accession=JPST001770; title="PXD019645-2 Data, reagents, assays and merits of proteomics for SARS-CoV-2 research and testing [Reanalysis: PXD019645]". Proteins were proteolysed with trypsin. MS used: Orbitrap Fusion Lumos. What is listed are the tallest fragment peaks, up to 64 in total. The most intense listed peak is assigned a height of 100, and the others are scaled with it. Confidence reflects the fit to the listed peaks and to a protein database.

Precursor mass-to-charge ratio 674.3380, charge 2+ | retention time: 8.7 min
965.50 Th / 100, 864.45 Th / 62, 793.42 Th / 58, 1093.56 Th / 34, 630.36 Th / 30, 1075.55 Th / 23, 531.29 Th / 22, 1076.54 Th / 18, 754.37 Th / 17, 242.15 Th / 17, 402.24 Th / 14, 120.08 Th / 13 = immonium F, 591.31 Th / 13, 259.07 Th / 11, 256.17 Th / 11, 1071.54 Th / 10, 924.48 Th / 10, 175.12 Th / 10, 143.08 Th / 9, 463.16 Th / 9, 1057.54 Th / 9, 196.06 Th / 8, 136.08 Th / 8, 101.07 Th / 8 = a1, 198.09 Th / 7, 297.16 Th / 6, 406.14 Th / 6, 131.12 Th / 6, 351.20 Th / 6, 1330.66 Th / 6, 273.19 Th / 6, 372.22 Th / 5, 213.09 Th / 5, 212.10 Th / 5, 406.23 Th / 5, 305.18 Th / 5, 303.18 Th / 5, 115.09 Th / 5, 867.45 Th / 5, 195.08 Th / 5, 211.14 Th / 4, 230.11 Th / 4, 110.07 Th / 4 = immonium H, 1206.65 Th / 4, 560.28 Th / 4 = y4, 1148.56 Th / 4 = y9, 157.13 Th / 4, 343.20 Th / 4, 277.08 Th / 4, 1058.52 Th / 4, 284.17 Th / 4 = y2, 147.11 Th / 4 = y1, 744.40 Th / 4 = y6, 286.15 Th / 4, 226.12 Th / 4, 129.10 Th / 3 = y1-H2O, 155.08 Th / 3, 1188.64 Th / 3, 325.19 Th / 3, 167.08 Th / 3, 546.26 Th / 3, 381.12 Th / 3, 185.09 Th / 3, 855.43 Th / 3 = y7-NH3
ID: QAFEQALEFHK
Confidence in the match: 0.90
PTMs: none
Molecular formula: C62H90N16O18
Calculated mass: 1346.6619 Da
Error: -0.3 ppm
Matched intensity: 7%
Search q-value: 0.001
Precursor neutral mass: 1346.661 Da
Order not shown by the fragments: Q1-A2, F3-Q5, A6-L7, E8-F9
Further peaks fit a co-eluting peptide: AALQTAYVEVQR (2+), giving b2 143.08, y1 175.12, b3 256.17, y2 303.18, y3 402.24, y4 531.29, y5 630.36, y6 793.42, y7 864.45, y8 965.50, y9 1093.56, y10 1206.65